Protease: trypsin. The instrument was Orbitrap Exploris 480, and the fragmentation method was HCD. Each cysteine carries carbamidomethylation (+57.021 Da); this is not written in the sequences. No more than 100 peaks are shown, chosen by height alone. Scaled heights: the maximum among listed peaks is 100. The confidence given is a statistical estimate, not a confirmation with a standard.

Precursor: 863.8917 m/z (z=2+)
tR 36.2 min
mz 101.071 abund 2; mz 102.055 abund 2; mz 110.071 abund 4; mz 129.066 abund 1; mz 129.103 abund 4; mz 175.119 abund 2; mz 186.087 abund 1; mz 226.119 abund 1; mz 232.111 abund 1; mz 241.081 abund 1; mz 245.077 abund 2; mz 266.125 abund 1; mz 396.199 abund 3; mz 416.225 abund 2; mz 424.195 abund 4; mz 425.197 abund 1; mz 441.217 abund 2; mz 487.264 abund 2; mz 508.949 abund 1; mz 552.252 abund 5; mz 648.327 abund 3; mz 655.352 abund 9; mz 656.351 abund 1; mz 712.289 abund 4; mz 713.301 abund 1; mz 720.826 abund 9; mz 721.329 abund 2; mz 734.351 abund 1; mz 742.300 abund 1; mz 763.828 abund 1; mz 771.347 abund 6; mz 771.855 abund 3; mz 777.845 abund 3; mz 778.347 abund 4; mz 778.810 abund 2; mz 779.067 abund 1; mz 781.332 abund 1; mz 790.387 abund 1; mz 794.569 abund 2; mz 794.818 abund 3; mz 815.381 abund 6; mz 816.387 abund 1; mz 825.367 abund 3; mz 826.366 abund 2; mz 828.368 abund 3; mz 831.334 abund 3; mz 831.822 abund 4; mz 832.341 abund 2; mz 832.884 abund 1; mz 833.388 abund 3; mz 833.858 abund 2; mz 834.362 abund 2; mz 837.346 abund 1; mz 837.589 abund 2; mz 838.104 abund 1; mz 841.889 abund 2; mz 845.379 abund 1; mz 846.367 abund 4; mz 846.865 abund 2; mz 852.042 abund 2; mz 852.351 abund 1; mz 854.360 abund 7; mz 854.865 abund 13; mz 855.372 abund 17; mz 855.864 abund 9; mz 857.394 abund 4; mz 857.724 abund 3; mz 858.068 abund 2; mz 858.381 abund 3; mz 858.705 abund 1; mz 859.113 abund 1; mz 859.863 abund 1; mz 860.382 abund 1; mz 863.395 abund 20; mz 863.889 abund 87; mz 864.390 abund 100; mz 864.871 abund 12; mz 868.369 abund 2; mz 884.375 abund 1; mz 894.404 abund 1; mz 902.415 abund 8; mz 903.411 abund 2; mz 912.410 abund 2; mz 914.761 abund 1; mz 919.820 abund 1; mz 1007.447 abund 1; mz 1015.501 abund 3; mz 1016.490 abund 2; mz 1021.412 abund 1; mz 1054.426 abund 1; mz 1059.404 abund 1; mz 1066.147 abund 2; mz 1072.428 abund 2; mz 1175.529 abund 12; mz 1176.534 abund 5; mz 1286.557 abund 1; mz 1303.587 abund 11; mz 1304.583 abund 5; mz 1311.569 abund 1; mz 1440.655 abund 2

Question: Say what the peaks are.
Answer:
y4 416.225
y5 +A 487.264
y7 +PA 655.352
y8 +C 815.381
y9 +S 902.415
y10 +L 1015.501
y11 +C 1175.529
y12 +Q 1303.587
y13 +H 1440.655
y13(2+) 720.826
y14(2+) +T 771.347
y15(2+) +N 828.368
b2 +AN 186.087
b4 +TH 424.195
b5 +Q 552.252
b6 +C 712.289
b7 +L 825.367
b8 +S 912.410
b9 +C 1072.428
b12 +PAA 1311.569
b14(2+) +SR 777.845
y12-17 1286.557
b8-18 894.404
b9-18 1054.426
a4 396.199
precursor-17(2+) 855.372
precursor(2+) 863.889
int(HQ) 266.125
immonium Q 101.071
immonium H 110.071
b4 iso1 425.197
y7 iso1 656.351
y13(2+) iso1 721.329
y14(2+) iso1 771.855
b14(2+) iso1 778.347
y8 iso1 816.387
b7 iso1 826.366
precursor(2+) iso1 864.390
y9 iso1 903.411
y11 iso1 1176.534
y12 iso1 1304.583

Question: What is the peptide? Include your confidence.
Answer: ANTHQCLSCPAASRPG, 0.99

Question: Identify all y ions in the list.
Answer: y4, y5, y7, y8, y9, y10, y11, y12, y13, y14 and y15.

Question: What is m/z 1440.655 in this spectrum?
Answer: The peak at m/z 1440.655 is the ion y13, which here means the last 13 residues (HQCLSCPAASRPG), charge 1+.

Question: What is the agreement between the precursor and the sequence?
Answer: The error is +0.8 ppm, given a calculated m/z of 863.8910.